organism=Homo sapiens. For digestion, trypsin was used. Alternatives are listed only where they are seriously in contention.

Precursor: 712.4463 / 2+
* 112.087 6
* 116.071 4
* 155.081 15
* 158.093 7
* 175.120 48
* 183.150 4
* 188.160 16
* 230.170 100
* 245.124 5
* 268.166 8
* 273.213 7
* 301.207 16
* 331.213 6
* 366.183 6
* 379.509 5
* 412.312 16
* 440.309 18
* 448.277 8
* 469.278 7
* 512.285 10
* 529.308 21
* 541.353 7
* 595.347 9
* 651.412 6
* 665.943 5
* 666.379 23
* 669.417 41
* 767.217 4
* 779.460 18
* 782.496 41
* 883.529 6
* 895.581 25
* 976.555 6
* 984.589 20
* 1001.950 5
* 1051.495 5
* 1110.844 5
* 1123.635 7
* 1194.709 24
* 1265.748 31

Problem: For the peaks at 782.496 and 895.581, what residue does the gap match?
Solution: The two peaks differ by 113.085; this matches leucine or isoleucine (L/I), residue mass 113.084.

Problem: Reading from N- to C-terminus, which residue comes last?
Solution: Residue: arginine (R).

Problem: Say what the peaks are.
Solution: y1 (175.120) | y5 (529.308) | y8 (883.529) | y9 (984.589) | b2 (440.309) | b3 (541.353) | b4 (669.417) | b5 (782.496) | b6 (895.581) | y1-NH3 (158.093) | y2-NH3 (245.124) | y5-NH3 (512.285) | b4-H2O (651.412) | a2 (412.312) | internal PG (155.081) | internal LPG (268.166) | R-NH3 immonium (112.087) | whole tag (230.170)

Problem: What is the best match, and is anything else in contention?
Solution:
- (tmt)-PLTQLLPGISR, probability 99%

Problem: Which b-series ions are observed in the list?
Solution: b2, b3, b4, b5 and b6.